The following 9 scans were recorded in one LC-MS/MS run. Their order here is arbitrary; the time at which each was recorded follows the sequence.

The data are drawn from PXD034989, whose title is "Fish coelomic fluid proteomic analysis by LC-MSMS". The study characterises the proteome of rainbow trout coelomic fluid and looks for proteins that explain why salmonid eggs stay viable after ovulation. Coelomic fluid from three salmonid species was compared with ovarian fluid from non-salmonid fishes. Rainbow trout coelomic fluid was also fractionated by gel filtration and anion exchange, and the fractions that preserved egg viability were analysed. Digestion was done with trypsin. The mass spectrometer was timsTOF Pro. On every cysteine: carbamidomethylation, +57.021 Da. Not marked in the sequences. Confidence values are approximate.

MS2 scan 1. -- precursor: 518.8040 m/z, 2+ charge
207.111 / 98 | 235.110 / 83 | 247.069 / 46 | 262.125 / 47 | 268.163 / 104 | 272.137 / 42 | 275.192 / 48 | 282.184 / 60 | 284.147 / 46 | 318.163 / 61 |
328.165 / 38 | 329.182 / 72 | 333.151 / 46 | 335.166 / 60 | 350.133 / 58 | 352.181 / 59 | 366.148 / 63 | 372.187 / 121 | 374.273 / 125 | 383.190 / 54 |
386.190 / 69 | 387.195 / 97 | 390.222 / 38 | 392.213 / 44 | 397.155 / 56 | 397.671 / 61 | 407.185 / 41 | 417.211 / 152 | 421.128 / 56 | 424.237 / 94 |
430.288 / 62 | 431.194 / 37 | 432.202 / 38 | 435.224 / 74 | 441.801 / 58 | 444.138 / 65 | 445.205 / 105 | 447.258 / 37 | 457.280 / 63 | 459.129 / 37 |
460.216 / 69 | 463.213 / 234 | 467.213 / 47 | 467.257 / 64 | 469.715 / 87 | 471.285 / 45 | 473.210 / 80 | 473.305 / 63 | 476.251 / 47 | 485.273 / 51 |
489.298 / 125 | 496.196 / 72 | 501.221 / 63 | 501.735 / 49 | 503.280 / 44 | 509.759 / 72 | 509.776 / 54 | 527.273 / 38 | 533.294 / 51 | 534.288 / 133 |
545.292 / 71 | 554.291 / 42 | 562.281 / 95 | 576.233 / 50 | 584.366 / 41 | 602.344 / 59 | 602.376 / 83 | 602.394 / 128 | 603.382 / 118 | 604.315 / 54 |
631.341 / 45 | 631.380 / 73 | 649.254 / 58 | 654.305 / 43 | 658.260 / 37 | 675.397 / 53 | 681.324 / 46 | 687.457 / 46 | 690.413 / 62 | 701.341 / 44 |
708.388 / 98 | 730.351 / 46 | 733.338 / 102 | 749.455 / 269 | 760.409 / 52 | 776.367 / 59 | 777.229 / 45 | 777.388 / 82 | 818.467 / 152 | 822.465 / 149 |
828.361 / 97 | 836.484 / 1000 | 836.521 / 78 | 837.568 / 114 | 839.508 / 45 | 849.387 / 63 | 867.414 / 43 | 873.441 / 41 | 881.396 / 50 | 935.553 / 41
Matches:
* TVSFLDVKK, probability 0.99
Assignments: y7 at 836.48, y6 at 749.46, b4-H2O at 417.21, y7-H2O at 818.47, y5 at 602.39, y3 at 374.27, y4 at 489.30, b4 at 435.22, y4-H2O at 471.29, y5-H2O at 584.37, y8 at 935.55, VSFL internal at 447.26
Retention time: 32.7 min

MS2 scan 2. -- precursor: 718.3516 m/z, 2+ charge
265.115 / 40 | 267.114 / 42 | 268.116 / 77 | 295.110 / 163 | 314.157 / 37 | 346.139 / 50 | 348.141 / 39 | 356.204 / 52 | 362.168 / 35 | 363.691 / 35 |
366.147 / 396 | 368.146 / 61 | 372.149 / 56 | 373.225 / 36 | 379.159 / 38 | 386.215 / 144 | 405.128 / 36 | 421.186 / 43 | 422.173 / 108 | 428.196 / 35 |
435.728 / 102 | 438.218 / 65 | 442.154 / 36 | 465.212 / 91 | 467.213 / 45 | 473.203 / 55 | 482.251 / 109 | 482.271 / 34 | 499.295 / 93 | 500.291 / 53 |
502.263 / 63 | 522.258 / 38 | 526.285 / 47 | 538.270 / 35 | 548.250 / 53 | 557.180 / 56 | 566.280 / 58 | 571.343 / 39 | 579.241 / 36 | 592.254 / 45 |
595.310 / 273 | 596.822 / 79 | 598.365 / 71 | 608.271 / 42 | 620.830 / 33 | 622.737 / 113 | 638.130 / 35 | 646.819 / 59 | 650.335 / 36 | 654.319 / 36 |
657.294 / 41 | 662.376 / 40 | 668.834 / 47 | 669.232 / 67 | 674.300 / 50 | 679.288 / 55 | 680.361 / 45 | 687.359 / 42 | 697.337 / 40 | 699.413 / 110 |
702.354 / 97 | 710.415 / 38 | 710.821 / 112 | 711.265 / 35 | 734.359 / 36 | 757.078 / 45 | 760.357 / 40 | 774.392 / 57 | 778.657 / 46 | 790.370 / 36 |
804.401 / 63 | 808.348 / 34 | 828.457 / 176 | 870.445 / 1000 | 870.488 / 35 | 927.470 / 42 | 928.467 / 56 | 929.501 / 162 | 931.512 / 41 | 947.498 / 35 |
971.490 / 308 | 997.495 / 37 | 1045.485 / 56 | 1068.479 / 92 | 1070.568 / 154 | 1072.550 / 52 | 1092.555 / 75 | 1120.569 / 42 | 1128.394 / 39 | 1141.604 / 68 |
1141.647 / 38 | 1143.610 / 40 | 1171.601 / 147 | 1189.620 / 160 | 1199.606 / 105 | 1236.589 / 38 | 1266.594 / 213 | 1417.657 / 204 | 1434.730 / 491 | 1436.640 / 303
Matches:
* M[Oxidation]FAVTPAMAPVER, probability 0.99
Assignments: y8 at 870.45, b3 at 366.15, y9 at 971.49, b2 at 295.11, y10 at 1070.57, y8++ at 435.73, y6 at 702.35, b4 at 465.21, y11 at 1141.60, b5-CH4SO at 502.26, b5-H2O at 548.25, y4 at 500.29, a2 at 267.11, b3-H2O at 348.14, b7 at 734.36, y4-H2O at 482.27
Retention time: 55.7 min

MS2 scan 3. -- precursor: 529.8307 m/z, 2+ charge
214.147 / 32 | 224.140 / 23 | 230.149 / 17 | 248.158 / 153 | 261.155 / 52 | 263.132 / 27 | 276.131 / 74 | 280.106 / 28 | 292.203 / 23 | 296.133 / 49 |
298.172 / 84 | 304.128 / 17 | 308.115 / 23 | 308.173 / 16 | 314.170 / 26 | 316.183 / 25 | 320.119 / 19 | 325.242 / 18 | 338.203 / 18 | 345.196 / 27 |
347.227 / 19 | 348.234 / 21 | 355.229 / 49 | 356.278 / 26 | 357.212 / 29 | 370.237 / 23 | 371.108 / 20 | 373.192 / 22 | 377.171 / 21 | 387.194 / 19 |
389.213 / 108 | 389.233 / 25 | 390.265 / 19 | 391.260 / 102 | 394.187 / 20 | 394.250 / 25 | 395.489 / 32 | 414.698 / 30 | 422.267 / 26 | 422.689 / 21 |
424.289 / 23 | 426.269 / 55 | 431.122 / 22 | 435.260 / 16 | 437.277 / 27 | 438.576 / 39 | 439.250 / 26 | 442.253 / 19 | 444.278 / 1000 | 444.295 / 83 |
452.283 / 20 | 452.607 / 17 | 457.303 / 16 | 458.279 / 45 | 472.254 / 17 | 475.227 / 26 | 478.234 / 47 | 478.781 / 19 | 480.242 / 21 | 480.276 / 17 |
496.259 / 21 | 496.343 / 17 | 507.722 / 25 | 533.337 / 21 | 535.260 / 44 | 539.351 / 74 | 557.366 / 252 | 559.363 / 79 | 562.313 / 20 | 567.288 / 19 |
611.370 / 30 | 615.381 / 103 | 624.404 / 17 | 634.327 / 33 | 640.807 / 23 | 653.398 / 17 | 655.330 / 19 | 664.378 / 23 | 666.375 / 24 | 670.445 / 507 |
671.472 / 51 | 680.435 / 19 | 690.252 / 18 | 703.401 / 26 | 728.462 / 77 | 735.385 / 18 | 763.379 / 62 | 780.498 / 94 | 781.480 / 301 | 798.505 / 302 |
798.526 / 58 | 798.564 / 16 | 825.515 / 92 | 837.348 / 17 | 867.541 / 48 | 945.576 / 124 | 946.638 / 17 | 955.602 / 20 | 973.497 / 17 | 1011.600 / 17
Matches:
* IFQLLPVTK, probability 0.99
Assignments: y4 at 444.28, y6 at 670.45, y7 at 798.51, y7-NH3 at 781.48, y5 at 557.37, y2 at 248.16, y8 at 945.58, b3 at 389.21, b5 at 615.38, y7-H2O at 780.50, PVT internal at 298.17, FQ internal at 276.13, y5-H2O at 539.35, y4-H2O at 426.27, b2 at 261.16, QLL internal at 355.23, QLLP internal at 452.28, y3 at 347.23, y2-H2O at 230.15
Retention time: 69.4 min

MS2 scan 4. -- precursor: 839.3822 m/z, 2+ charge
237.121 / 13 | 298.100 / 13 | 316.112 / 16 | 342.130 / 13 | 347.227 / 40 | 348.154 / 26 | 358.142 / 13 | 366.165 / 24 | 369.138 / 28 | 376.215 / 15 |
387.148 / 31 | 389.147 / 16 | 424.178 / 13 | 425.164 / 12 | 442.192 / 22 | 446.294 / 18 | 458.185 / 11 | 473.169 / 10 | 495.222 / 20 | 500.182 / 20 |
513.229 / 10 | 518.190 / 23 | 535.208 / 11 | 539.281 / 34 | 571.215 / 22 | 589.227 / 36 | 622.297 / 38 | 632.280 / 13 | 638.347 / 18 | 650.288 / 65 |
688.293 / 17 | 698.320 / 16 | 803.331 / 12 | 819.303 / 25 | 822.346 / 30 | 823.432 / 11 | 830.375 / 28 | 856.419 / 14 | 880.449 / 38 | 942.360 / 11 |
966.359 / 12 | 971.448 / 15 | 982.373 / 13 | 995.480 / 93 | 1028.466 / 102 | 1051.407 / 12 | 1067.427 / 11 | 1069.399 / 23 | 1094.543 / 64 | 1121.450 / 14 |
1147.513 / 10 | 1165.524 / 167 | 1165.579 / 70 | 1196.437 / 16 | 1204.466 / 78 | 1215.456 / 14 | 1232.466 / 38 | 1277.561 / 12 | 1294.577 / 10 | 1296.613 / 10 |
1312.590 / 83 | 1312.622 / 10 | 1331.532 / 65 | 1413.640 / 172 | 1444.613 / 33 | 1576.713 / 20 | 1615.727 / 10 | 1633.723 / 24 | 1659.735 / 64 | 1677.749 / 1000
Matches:
* TYTFHGDCSYVLSK, probability 0.99
Assignments: p at 1677.75, y12 at 1413.64, y10 at 1165.52, y9 at 1028.47, y11 at 1312.59, a10 at 1204.47, b11 at 1331.53, b5 at 650.29, y3 at 347.23, b10 at 1232.47, a5 at 622.30, b12 at 1444.61, b7 at 822.35, p-H2O++ at 830.38, b3-H2O at 348.15, b3 at 366.17, b9 at 1069.40, b4-H2O at 495.22, y13 at 1576.71, y4 at 446.29, y12-H2O++ at 698.32, y8 at 971.45, y7 at 856.42, a2 at 237.12, b8 at 982.37, b5-H2O at 632.28, b9++ at 535.21, b4 at 513.23, y10-H2O at 1147.51, y11-H2O at 1294.58
Retention time: 40.7 min

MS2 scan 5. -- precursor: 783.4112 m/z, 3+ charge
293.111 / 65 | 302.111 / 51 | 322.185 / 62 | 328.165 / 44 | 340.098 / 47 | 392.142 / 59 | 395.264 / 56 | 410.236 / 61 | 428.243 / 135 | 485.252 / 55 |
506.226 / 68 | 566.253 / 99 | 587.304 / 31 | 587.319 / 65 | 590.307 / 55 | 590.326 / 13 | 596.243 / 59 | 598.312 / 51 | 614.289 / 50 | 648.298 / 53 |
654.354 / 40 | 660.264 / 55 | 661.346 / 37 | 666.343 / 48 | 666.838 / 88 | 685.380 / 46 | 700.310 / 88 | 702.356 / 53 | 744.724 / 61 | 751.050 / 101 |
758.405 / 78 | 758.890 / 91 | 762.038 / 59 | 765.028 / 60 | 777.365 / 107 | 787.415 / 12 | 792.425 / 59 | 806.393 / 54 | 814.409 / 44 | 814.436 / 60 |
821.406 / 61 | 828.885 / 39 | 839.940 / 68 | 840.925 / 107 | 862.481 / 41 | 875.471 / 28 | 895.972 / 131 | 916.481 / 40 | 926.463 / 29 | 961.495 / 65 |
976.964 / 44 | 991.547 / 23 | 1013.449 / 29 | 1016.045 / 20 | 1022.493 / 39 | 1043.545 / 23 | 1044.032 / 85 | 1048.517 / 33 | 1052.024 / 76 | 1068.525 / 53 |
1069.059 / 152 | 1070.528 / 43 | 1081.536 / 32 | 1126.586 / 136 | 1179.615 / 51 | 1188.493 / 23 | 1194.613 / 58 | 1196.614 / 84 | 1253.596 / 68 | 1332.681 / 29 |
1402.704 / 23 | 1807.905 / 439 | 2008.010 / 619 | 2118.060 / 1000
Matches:
* VLQSLEYLAHPFALTVFEDR, probability 0.99
Assignments: y18-H2O at 2118.06, y17 at 2008.01, y15 at 1807.91, b4 at 428.24, y4 at 566.25, y13++ at 758.41, y14++ at 839.94, EY internal at 293.11, LAH internal at 322.19, b4-H2O at 410.24, FED internal at 392.14, y10 at 1194.61, YLAH internal at 485.25, y5-NH3 at 648.30, y18++ at 1068.53, y11++ at 666.34, y12 at 1402.70
Retention time: 93.7 min

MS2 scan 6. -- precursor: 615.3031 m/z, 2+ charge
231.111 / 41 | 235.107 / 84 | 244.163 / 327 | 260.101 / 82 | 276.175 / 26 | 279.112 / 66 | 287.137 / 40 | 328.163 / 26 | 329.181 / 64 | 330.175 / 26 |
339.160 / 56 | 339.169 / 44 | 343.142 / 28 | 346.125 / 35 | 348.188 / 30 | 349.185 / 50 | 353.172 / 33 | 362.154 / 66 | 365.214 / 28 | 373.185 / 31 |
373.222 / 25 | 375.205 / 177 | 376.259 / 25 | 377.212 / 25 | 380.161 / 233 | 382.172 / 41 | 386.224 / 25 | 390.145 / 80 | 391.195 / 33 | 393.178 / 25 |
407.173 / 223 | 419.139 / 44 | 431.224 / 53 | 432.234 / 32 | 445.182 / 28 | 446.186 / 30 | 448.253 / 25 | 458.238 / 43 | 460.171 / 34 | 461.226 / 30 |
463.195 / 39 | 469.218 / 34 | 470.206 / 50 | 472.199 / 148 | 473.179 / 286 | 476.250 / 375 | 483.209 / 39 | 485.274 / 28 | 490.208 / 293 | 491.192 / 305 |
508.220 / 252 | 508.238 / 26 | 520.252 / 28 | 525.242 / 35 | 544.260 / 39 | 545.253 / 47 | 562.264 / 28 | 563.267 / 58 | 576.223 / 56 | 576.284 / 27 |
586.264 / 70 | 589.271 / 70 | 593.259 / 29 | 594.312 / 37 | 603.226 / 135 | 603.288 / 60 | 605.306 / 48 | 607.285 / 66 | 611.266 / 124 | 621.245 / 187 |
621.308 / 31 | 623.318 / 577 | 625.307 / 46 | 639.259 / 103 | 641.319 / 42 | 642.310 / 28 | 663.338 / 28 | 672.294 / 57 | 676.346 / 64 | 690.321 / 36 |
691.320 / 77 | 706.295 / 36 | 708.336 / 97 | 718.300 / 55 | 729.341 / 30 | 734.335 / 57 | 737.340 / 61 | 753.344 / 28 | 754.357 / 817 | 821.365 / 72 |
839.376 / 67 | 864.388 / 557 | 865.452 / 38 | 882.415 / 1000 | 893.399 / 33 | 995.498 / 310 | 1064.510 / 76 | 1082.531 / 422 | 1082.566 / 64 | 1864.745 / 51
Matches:
* FSIQMFTMPK, probability 0.99
Assignments: y7 at 882.42, b6 at 754.36, y5 at 623.32, y9 at 1082.53, b4 at 476.25, y2 at 244.16, y8 at 995.50, QMFT internal at 508.22, MFT internal at 380.16, QMF internal at 407.17, y3 at 375.21, b2 at 235.11, y9-H2O at 1064.51, b5-H2O at 589.27, b5 at 607.29, MF internal at 279.11, MFT-H2O internal at 362.15, SIQ internal at 329.18, b6-NH3 at 737.34, y5-H2O at 605.31, b4-H2O at 458.24, IQM internal at 373.19, b3 at 348.19, IQMF internal at 520.25, b3-H2O at 330.18, a4 at 448.25
Retention time: 76.8 min

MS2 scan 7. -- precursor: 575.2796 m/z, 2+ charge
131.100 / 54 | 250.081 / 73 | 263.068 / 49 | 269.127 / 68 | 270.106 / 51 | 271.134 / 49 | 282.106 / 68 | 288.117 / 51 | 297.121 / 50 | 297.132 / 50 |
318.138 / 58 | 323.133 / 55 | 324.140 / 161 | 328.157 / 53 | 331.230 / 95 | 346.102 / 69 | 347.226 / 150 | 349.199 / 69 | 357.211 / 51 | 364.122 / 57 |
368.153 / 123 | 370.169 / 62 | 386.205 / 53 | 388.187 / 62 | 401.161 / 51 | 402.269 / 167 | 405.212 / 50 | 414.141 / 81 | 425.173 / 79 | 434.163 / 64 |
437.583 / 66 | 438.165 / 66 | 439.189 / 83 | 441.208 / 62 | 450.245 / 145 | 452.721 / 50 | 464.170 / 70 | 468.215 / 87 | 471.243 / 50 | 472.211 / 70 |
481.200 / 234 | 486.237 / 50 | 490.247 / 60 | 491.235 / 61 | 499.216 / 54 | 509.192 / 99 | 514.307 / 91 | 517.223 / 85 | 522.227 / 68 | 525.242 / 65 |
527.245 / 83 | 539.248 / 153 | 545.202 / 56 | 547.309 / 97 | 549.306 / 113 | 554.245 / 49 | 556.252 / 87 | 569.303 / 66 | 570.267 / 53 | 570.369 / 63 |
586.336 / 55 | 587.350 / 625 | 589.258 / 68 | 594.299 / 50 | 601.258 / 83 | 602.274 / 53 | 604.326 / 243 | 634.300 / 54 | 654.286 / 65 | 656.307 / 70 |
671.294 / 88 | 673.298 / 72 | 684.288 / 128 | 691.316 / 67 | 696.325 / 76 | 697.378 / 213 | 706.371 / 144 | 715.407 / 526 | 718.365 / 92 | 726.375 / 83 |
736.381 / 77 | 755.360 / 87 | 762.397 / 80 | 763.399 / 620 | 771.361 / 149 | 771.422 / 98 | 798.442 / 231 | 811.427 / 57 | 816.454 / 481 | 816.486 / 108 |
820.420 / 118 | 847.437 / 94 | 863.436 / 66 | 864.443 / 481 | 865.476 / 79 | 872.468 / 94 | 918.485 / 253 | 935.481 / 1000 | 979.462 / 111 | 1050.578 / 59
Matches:
* ADM[Oxidation]TQGQAALK, probability 0.99
Assignments: y6 at 587.35, y7 at 715.41, y8 at 816.45, y8-H2O at 798.44, y4 at 402.27, b7-CH4SO at 684.29, y3 at 331.23, b5-H2O at 545.20, b5-CH4SO at 499.22, b3-CH4SO at 270.11
Likely co-fragmented peptide: VIATGTGEATVK, 2+, precursor 573.82. Ions: y3 at 347.23, y5 at 547.31, y6 at 604.33, y8 at 762.40
Retention time: 18.7 min

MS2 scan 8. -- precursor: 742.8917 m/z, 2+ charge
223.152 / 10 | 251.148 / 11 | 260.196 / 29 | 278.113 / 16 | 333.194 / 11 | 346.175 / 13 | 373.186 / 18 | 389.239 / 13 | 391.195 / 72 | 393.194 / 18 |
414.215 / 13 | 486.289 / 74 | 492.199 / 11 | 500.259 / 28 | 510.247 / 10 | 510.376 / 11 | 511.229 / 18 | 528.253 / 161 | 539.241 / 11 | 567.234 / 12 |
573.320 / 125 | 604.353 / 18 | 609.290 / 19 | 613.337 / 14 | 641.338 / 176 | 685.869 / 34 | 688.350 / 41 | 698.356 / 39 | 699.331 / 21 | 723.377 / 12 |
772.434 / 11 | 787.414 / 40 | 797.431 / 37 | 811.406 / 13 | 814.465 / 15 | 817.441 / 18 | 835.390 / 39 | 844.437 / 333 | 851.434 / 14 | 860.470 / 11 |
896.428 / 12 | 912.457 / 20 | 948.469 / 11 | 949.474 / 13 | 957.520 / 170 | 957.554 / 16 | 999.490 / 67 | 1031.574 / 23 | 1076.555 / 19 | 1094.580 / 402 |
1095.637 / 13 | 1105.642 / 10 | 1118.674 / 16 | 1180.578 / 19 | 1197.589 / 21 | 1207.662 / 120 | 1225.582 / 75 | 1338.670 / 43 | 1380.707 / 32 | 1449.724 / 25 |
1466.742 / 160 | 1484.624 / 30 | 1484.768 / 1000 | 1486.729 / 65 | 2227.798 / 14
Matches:
* NYIHIGVDSPELK, probability 0.99
Assignments: p at 1484.77, y10 at 1094.58, y8 at 844.44, b5 at 641.34, y9 at 957.52, b4 at 528.25, y5 at 573.32, y11 at 1207.66, b11 at 1225.58, y4 at 486.29, b3 at 391.20, b9 at 999.49, b12 at 1338.67, y6 at 688.35, y7 at 787.41, b6 at 698.36, b7 at 797.43, y12++ at 685.87, y2 at 260.20, a4 at 500.26, a11 at 1197.59, b8 at 912.46, y10-H2O at 1076.56, b4-NH3 at 511.23, b3-H2O at 373.19, b2 at 278.11, y3 at 389.24, y8-NH3++ at 414.22, IH internal at 251.15, b4-H2O at 510.25
Retention time: 50.7 min

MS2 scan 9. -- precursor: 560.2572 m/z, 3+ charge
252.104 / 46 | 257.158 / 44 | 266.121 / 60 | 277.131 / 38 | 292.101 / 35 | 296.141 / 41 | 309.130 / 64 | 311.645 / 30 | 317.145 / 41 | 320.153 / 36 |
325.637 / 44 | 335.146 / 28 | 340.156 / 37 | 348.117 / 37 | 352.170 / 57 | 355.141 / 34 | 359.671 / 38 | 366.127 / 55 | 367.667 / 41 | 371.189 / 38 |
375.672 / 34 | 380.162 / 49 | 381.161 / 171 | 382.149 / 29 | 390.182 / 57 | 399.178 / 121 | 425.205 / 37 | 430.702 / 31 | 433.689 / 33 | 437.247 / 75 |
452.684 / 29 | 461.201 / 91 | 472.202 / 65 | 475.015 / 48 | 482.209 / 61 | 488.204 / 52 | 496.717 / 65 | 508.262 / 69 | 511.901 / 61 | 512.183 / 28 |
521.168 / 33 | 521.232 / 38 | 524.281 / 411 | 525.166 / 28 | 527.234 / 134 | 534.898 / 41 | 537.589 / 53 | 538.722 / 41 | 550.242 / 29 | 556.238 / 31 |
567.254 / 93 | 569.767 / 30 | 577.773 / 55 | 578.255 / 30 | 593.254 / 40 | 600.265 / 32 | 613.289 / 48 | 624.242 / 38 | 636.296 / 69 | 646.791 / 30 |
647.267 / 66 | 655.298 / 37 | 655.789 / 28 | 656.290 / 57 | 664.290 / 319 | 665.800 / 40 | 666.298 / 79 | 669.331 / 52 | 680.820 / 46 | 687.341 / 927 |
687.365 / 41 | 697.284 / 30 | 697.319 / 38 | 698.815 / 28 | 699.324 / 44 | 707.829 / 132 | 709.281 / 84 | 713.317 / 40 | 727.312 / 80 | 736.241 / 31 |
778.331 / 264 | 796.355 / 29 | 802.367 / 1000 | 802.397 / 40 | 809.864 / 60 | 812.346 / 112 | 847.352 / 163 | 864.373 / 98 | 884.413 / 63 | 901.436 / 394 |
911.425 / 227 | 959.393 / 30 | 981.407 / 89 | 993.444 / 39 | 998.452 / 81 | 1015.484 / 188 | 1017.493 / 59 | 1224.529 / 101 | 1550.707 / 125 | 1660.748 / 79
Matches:
* AGHNFHNVDYSYVR, probability 0.99
Assignments: y6 at 802.37, y5 at 687.34, y4 at 524.28, y7 at 901.44, b6 at 664.29, b7 at 778.33, y8 at 1015.48, b7-NH3++ at 381.16, b5 at 527.23, y12 at 1550.71, HNF internal at 399.18, y8-NH3 at 998.45, y3 at 437.25, a6 at 636.30, b6-NH3 at 647.27, b9++ at 496.72, GHN internal at 309.13, y7-NH3 at 884.41, b3 at 266.12, a4 at 352.17, DYS internal at 366.13, b9-NH3++ at 488.20, y5-H2O at 669.33, b4 at 380.16, y2-NH3 at 257.16, DYS-H2O internal at 348.12, b10++ at 578.26, y11-NH3++ at 698.82
Retention time: 24.5 min